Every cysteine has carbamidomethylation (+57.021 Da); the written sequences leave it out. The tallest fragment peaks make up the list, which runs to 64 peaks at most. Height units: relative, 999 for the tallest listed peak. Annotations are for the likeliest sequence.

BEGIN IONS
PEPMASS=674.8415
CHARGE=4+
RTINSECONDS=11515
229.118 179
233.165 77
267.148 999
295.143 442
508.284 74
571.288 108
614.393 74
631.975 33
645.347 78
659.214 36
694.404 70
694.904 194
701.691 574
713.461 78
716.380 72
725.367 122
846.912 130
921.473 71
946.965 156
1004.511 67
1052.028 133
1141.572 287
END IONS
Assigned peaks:
  508.284 y4
  645.347 y5
  716.380 y6
  1141.572 y10
  571.288 y10(2+)
  846.912 y15(2+)
  946.965 y17(2+)
  1052.028 y19(2+)
  701.691 y19(3+)
  725.367 y20(3+)
  295.143 b2
  267.148 a2
  229.118 int(ID)
Peptide matches:
1. FFIDAPLSLGEHDLPEAQAHYIGR - moderate
2. FFIDAPLSIGEHDLPEAQAHYIGR - very weak

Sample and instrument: Source species: Pseudomonas putida KT2440. The sample: strain: PaW85 (KT2440 isogenic); material: whole cells; genotype: wild type; medium: M9 glucose + casamino acids; time: mid-log phase. Digestion was done with trypsin. Tandem mass spectra were obtained on LTQ Orbitrap XL.